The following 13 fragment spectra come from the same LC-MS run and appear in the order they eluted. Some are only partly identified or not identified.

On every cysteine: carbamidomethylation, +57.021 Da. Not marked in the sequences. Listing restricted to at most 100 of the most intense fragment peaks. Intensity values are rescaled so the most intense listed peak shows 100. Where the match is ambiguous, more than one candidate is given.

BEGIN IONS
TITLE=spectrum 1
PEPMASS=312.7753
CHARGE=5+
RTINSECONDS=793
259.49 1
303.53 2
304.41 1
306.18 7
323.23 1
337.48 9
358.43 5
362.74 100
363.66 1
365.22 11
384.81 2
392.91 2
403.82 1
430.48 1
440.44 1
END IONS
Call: TGPCINSELSKILK, 0.35
Explained peaks: no ion series assigned

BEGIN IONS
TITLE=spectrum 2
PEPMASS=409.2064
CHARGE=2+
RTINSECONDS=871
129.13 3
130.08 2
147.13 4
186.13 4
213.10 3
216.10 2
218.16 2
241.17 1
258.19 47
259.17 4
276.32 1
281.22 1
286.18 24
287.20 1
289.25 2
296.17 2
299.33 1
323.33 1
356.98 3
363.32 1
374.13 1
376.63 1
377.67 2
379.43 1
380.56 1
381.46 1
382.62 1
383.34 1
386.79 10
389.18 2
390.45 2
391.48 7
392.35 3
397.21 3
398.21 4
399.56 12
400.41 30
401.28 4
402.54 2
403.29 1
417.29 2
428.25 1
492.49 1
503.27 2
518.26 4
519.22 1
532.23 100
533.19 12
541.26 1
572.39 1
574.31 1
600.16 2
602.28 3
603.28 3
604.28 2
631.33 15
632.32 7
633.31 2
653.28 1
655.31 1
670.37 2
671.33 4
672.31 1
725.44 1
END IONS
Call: [Acetyl]-AATADQAK, 0.30; or NALDDAAK, 0.30
Another sequence also explains some of the peaks.
Explained peaks (top candidate):
ion	m/z
y(5)	532.23
a(3)	258.19
parent-H2O^2	400.41
b(3)	286.18
y(5) M+1	533.19
b(7)	671.33
y(1)	147.13
y(1)-H2O	129.13
b(6)	600.16
y(2)	218.16
b(7) M+1	672.31

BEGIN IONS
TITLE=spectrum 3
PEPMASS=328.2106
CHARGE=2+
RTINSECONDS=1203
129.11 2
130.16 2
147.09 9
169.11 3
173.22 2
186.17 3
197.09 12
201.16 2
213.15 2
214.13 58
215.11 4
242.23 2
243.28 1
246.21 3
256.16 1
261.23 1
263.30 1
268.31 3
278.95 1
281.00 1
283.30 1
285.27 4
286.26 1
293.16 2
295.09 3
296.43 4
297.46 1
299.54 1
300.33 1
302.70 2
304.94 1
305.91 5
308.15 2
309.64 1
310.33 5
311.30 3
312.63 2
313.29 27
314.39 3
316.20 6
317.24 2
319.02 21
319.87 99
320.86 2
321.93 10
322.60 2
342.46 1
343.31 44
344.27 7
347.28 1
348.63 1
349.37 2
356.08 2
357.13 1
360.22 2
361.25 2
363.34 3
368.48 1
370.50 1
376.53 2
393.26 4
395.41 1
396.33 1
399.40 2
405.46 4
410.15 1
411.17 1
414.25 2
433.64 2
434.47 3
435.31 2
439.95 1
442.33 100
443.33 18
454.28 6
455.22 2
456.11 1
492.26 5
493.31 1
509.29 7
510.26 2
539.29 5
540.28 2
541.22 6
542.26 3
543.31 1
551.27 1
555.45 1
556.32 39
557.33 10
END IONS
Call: unknown

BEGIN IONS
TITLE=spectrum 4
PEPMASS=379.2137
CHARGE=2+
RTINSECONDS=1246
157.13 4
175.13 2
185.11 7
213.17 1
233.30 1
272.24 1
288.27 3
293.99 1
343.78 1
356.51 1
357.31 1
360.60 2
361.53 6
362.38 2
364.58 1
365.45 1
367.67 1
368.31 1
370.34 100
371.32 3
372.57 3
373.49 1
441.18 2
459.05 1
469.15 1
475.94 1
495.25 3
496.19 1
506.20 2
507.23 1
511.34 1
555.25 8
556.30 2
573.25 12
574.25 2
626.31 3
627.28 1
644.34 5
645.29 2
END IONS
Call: LADPVSR, 0.75
Explained peaks:
ion	m/z
parent-H2O^2	370.34
y(5)	573.25
y(5)-H2O	555.25
b(2)	185.11
y(6)	644.34
y(6)-H2O	626.31
y(5) M+1	574.25
y(6) M+1	645.29

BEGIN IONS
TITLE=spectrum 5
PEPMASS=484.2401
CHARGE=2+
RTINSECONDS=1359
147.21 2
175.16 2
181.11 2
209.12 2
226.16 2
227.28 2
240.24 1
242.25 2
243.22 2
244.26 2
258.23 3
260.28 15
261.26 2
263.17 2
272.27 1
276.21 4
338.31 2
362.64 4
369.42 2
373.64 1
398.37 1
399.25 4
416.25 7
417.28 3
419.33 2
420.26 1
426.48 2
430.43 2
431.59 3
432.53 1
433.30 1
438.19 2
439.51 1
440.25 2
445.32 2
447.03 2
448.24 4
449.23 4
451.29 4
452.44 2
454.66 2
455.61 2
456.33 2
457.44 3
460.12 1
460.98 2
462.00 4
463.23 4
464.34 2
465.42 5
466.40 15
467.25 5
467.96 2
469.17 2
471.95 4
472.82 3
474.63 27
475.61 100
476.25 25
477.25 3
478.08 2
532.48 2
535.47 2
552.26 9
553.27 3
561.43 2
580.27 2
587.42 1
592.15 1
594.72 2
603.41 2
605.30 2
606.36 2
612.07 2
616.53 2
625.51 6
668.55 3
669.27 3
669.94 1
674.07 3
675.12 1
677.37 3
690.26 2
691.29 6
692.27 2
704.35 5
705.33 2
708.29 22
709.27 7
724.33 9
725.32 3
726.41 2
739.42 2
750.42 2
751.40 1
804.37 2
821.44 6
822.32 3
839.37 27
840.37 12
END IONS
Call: KDGDYELK, 0.50
Explained peaks:
ion	m/z
parent-H2O^2	475.61
y(7)	839.37
b(6)	708.29
y(2)	260.28
y(7) M+1	840.37
y(4)	552.26
y(6)	724.33
b(4)	416.25
b(6) M+1	709.27
b(6)-NH3	691.29
b(4)-NH3	399.25
y(4) M+1	553.27
y(6) M+1	725.32
y(2)-H2O	242.25
y(1)	147.21
b(6)-NH3 M+1	692.27

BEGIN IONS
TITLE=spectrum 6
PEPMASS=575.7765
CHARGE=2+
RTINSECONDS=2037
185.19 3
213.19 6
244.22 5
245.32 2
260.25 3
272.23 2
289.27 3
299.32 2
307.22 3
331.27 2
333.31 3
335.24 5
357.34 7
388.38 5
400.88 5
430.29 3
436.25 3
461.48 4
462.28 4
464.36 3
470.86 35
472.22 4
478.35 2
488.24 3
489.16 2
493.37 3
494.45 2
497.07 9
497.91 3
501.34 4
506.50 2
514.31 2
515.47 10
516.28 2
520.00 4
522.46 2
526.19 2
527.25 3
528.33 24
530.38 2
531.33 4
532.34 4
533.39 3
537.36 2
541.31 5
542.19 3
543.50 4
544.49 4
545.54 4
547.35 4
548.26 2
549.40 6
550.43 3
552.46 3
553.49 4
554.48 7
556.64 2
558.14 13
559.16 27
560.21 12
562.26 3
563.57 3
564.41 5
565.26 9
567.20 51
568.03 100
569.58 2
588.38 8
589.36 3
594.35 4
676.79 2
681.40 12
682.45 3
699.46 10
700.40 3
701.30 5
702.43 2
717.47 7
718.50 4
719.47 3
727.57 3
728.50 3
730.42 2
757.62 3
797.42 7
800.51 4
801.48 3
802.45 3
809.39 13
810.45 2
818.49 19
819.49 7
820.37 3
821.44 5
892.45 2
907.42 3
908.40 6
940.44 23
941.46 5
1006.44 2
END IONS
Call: none found

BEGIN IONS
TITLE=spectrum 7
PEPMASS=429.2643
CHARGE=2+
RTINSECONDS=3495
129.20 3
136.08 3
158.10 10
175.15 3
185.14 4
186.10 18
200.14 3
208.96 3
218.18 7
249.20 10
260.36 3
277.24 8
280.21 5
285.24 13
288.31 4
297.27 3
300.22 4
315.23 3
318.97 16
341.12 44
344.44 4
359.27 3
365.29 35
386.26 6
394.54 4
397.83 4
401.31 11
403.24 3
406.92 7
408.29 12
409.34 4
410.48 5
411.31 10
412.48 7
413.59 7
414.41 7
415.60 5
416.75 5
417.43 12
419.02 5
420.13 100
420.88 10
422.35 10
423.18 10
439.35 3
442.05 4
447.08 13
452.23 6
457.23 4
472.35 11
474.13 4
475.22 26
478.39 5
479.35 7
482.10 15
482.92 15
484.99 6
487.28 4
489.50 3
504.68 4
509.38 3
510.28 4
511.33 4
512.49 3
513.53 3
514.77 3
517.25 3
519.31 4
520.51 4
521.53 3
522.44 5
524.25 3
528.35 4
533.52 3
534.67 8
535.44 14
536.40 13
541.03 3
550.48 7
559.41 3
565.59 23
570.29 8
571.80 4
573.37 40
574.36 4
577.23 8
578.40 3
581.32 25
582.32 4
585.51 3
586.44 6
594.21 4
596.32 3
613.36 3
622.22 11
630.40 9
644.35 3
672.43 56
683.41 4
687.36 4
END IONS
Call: VANTLALR, 0.60
Explained peaks:
ion	m/z
parent-H2O^2	420.13
y(3)-H2O	341.12
y(5)	573.37
b(3)	285.24
y(4)	472.35
y(1)-NH3	158.10
b(6)	570.29
b(4)	386.26
y(2)	288.31
b(7)	683.41
y(5) M+1	574.36
y(3)	359.27
y(1)	175.15

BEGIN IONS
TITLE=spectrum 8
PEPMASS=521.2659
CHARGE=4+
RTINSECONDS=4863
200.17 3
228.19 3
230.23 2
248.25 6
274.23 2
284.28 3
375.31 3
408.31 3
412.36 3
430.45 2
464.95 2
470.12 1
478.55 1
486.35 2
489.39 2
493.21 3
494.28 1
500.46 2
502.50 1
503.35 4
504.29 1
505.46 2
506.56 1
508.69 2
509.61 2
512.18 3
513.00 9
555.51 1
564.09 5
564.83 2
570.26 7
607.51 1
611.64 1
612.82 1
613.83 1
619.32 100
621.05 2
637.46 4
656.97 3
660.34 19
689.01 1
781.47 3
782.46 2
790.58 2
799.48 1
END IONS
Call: ERIITHFKPEPDDEEKV, 0.75
Explained peaks:
ion	m/z
y(5)	619.32
b(8)^2	513.00
b(3)^2	200.17
b(4)	512.18
y(3)	375.31
y(2)-H2O	228.19

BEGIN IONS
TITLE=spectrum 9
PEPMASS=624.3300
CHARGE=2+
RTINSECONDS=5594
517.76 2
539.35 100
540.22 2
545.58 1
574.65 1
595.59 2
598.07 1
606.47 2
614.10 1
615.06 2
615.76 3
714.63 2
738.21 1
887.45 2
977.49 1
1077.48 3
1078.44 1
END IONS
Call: VAPEIDSFELK, 0.65
Explained peaks:
ion	m/z
y(9)^2	539.35
y(9)	1077.48
y(9) M+1	1078.44

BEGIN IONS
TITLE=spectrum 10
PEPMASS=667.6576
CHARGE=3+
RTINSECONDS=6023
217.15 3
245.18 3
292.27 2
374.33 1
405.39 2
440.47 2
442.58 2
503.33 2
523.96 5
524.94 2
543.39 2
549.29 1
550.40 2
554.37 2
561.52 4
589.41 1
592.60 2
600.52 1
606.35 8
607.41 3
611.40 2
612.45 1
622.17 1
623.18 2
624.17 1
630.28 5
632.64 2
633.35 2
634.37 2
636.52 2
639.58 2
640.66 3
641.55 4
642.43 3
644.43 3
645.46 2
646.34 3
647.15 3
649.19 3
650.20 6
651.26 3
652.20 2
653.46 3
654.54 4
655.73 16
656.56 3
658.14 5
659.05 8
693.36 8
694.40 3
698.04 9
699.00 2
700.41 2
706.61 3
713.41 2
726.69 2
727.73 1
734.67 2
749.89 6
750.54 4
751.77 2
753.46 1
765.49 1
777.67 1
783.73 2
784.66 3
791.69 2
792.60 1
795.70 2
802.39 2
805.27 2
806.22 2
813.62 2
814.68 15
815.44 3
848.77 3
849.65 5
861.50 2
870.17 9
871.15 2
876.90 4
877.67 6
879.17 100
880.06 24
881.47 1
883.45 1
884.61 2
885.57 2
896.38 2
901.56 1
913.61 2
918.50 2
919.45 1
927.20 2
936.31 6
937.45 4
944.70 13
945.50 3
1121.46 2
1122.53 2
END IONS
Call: IMEESDLEAIGITSAEHR, 0.95
PTMs: none
Theoretical neutral mass: 1999.9521 Da
Backbone bonds with an ion: 4 of 17
Order taken from the database: S5-R18
Explained peaks:
ion	m/z
y(16)^2	879.17
y(15)^2	814.68
y(17)^2	944.70
y(16)-H2O^2 or y(8)	870.17
y(14)^2	749.89
a(2)	217.15
b(2)	245.18

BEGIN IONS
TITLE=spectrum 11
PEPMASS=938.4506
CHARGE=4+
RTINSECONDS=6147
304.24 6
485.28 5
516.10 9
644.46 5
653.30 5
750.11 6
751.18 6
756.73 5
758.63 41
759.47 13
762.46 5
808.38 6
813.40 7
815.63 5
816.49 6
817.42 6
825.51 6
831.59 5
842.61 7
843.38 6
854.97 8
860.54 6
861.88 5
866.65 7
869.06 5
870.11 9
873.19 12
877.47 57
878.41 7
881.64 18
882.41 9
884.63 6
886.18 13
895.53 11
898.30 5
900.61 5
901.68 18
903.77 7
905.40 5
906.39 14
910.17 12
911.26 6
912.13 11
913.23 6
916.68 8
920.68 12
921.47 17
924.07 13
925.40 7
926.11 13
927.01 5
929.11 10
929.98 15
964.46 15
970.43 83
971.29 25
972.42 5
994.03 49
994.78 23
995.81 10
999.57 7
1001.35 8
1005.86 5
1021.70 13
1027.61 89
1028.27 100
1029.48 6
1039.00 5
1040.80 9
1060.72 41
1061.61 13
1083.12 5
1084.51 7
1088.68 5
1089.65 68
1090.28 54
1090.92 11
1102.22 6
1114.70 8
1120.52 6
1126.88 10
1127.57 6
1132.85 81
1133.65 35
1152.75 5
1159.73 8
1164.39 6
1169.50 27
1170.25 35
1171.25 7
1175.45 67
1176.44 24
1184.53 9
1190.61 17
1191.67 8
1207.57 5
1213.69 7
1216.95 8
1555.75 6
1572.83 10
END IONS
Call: LNQESVTAGGTSNIEHDNSTGDHPVPVLDLSFNSAK, 0.98
PTMs: none
Theoretical neutral mass: 3749.7769 Da
Backbone bonds with an ion: 13 of 35
Organism: Magallana gigas
Order taken from the database: L1-N2, G10-D17, N18-D22, H23-V25, P26-V27, D29-K36
Explained peaks:
ion	m/z
y(30)^3	1027.61
y(28)^3	970.43
y(33)^3	1132.85
y(32)^3	1089.65
y(34)^3	1175.45
b(17)^2	877.47
y(29)^3	994.03
y(31)^3	1060.72
y(9)	994.78
y(8)	881.64
y(11)	1190.61
y(9) M+1	995.81
y(11) M+1	1191.67
b(22)^2	1114.70
y(19)^2	999.57
b(12)-H2O	1127.57
b(9)	900.61
b(4)	485.28
y(14)^2	762.46

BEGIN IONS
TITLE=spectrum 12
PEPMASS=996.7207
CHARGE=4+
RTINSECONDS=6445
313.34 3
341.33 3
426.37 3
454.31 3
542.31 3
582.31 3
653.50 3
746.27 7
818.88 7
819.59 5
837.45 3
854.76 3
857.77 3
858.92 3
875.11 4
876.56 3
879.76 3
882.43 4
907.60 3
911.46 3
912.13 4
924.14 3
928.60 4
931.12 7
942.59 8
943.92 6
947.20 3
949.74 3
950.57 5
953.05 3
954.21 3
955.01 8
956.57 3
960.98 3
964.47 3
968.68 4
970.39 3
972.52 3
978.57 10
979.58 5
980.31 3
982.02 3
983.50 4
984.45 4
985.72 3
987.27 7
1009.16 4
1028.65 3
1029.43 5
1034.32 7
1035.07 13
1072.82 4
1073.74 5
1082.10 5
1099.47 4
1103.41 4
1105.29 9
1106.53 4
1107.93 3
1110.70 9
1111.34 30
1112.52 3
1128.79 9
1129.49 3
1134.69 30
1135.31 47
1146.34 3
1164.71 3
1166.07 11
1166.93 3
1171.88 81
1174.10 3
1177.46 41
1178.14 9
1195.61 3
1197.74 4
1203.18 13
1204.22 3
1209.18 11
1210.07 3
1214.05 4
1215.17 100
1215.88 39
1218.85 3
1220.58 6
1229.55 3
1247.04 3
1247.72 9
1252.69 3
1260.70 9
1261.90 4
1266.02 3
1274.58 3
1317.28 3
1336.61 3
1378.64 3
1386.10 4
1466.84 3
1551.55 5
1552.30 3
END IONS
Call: unassigned

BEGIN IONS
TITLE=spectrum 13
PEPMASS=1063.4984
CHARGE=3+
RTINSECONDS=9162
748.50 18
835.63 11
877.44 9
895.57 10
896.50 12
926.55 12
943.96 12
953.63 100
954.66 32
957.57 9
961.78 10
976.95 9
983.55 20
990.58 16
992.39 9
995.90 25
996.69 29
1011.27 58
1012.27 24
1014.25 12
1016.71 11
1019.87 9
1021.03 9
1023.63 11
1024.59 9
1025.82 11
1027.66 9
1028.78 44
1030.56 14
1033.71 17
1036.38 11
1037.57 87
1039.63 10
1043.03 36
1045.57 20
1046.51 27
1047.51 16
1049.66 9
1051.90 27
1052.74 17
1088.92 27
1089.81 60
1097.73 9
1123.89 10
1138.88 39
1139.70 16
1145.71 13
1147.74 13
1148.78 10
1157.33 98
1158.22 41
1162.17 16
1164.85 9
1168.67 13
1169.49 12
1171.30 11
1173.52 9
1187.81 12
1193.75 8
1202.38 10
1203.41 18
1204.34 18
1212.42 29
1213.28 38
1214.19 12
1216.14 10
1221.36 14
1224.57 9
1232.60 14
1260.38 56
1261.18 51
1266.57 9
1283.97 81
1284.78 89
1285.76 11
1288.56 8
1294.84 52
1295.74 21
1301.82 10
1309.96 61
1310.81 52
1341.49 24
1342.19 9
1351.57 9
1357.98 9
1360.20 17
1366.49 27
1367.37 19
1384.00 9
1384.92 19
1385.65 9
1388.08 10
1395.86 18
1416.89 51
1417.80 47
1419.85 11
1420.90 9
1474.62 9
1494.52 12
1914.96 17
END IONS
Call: not identified

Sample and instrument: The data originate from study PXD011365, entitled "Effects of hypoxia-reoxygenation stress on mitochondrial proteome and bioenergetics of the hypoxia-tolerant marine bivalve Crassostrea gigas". Material from Magallana gigas was analysed. Sample details: material: gill mitochondria; extract: phosphoprotein-enriched mitochondrial proteins. Digestion enzyme: trypsin. Fragmentation method: CID. Fragment tolerance: 0.5 m/z.